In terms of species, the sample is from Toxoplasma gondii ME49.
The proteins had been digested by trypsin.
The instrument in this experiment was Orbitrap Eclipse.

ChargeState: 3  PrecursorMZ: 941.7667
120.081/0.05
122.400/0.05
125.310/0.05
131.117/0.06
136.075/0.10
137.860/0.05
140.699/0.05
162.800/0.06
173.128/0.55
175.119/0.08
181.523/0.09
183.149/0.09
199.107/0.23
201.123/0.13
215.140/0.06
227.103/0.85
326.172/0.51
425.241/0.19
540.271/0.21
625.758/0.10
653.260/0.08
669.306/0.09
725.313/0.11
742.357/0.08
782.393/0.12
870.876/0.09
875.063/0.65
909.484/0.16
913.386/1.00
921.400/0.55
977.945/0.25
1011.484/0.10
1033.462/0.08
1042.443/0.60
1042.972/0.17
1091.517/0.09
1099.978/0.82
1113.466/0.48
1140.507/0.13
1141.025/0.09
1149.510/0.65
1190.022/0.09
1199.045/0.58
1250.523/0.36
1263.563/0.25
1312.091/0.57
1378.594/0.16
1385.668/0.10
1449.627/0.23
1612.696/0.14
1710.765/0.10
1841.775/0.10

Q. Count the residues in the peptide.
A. Length: 25 residues.

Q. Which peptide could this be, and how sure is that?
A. TVPEVVDEITQYAQHAEPYC[+57.0215]SGSSR (0.99)

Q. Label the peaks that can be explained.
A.
m/z 175.12: y1
m/z 653.26: y6
m/z 913.39: y8
m/z 1042.44: y9
m/z 1113.47: y10
m/z 1250.52: y11
m/z 625.76: y11^2+
m/z 1378.59: y12
m/z 1449.63: y13
m/z 725.31: y13^2+
m/z 1612.70: y14
m/z 870.88: y15^2+
m/z 1841.78: y16
m/z 921.40: y16^2+
m/z 977.95: y17^2+
m/z 1099.98: y19^2+
m/z 1149.51: y20^2+
m/z 1199.05: y21^2+
m/z 1263.56: y22^2+
m/z 1312.09: y23^2+
m/z 875.06: y23^3+
m/z 201.12: b2
m/z 1033.46: y18-H2O^2+
m/z 1140.51: y20-H2O^2+
m/z 1190.02: y21-H2O^2+
m/z 173.13: a2
m/z 199.11: internal PE-CO
m/z 215.14: internal IT
m/z 227.10: internal PE
m/z 326.17: internal VPE
m/z 425.24: internal VPEV
m/z 540.27: internal PEVVD
m/z 669.31: internal PEVVDE
m/z 136.08: Y immonium